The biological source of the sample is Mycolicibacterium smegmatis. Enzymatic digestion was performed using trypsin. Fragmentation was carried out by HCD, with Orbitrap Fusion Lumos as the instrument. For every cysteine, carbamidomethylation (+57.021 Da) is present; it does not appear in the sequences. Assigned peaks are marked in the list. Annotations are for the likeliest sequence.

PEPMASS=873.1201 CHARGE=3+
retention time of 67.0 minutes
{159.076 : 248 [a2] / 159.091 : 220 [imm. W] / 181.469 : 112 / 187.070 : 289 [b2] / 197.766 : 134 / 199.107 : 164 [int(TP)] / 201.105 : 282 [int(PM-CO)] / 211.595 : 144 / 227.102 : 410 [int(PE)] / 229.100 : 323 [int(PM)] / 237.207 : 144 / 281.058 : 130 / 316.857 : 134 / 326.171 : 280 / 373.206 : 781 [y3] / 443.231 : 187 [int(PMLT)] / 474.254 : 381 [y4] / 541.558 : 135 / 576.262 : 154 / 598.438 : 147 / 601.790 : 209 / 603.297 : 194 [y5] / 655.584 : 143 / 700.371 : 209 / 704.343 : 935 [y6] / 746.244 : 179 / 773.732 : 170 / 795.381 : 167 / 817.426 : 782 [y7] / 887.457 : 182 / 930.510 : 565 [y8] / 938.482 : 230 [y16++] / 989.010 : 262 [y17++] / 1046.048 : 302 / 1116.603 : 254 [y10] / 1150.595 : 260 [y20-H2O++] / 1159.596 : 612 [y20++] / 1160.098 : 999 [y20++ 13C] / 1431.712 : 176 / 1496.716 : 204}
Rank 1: DALPMLTSTQKWESVLLTETPEK
Est. probability: 99%
Mods: none
Error: +1.1 ppm
Matched intensity: 71%
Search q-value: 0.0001
Protein's organism: Mycolicibacterium smegmatis
Measured neutral mass: 2616.338 Da